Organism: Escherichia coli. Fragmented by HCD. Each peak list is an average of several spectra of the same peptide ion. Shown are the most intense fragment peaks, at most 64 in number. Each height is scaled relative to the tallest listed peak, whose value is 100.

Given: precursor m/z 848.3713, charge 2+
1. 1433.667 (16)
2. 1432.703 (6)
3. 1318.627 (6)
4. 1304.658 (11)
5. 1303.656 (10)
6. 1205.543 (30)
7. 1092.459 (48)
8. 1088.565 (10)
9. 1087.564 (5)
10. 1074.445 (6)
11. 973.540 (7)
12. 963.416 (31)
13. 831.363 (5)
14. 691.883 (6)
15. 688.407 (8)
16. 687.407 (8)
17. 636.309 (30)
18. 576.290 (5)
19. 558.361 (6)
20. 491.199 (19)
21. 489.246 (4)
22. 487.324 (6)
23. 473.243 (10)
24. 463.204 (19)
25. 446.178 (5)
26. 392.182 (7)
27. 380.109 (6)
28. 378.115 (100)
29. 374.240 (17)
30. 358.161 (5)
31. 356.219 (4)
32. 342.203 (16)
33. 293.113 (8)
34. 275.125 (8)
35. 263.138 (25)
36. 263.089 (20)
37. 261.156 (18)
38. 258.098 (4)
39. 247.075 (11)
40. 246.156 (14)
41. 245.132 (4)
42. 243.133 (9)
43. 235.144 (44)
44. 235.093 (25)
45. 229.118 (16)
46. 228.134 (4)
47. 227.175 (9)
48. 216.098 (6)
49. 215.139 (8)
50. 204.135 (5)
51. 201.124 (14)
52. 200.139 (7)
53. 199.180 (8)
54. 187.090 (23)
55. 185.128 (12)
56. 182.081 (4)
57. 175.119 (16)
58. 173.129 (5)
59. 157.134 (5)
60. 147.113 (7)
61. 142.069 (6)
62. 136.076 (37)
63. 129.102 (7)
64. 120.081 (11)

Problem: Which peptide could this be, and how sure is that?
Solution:
* MMDLLEDPDFNEAR, 99%

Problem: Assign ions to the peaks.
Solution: 175.119 is y1 | 246.156 is y2 | 489.246 is y4 | 636.309 is y5 | 963.416 is y8 | 1092.459 is y9 | 1205.543 is y10 | 1318.627 is y11 | 1433.667 is y12 | 263.089 is b2 | 378.115 is b3 | 491.199 is b4 | 831.363 is y7-NH3 | 1074.445 is y9-H2O | 235.093 is a2 | 463.204 is a4 | 199.180 is LL-CO internal | 201.124 is DL-CO internal | 215.139 is LE-CO internal | 227.175 is LL internal | 229.118 is DL internal | 243.133 is LE internal | 247.075 is MD internal | 342.203 is DLL internal | 356.219 is LLE internal | 358.161 is LED internal | 473.243 is MDLL internal | 120.081 is immonium F

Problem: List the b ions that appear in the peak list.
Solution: b2, b3 and b4.